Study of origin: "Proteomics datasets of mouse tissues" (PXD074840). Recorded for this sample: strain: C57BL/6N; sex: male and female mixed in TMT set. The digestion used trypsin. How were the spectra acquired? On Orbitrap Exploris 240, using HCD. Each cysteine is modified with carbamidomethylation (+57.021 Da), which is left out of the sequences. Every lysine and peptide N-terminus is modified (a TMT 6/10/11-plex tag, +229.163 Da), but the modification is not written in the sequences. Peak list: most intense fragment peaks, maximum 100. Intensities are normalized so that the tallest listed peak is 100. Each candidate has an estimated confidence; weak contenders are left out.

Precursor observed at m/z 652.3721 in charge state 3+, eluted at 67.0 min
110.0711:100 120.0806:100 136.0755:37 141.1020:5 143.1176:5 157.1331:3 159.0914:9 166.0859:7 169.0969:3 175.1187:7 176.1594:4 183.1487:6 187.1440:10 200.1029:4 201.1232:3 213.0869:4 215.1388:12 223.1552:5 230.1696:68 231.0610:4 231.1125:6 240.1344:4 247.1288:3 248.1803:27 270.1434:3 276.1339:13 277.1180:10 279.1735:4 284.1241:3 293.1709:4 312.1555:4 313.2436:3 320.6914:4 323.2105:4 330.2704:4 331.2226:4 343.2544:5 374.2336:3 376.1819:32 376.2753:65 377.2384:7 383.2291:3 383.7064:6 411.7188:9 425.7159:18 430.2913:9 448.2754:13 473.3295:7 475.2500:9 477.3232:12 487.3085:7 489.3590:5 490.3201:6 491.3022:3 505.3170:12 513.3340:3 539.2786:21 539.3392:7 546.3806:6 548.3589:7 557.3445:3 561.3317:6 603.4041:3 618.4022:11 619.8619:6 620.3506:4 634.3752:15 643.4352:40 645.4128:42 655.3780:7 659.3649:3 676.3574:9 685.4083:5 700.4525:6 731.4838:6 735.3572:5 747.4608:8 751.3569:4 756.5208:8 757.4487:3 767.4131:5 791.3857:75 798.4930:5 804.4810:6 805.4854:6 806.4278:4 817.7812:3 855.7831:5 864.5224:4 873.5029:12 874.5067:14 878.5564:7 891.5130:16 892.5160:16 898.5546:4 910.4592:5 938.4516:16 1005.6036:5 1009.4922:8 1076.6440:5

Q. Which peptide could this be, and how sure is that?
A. N(+0.98)GHPDVVQFLLEK, very likely, 95%

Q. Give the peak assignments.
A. imm. H (110.0711), imm. F (120.0806), tag ion (230.1696), b_3++ (270.1434), int(PDV) (312.1555), b_5++ (376.1819), y_1 (376.2753), b_6++ (425.7159), b_7++ (475.2500), y_2-H2O (487.3085), y_2 (505.3170), b_3 (539.2786), y_3 (618.4022), y_4 (731.4838), b_5 (751.3569), y_5 (878.5564)

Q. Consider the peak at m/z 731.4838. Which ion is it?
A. What appears at m/z 731.4838 is y_4, namely the last 4 residues (LLEK), charge 1+.

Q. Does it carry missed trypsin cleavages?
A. No missed cleavages.

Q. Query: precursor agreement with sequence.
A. The error is +0.8 ppm, given a calculated m/z of 652.3716.